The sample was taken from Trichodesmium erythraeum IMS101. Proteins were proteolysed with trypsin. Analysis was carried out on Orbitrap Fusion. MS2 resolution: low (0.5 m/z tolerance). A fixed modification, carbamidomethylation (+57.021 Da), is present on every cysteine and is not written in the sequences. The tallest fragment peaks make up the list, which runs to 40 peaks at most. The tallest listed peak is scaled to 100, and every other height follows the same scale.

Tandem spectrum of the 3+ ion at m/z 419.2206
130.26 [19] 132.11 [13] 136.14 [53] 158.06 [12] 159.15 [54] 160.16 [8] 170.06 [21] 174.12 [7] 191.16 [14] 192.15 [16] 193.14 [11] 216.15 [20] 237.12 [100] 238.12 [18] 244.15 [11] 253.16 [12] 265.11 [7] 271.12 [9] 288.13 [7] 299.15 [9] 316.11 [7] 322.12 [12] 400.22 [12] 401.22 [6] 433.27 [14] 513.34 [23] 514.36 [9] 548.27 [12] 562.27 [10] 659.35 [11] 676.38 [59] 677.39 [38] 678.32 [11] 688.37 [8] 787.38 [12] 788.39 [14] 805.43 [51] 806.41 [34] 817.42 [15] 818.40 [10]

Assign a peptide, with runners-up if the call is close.
TYWEYLRPK [0.99]

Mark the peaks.
a2 at 237.12, y5 at 676.38, W immonium at 159.15, Y immonium at 136.14, y6 at 805.43, y6+i at 806.41, y4 at 513.34, y6-17 at 788.39, y3 at 400.22, y6-18 at 787.38, y2 at 244.15, y5-17 at 659.35, y4+i at 514.36, b2 at 265.11

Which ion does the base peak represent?
m/z 237.12 is a2: the first 2 residues (TY), charge 1+, minus CO.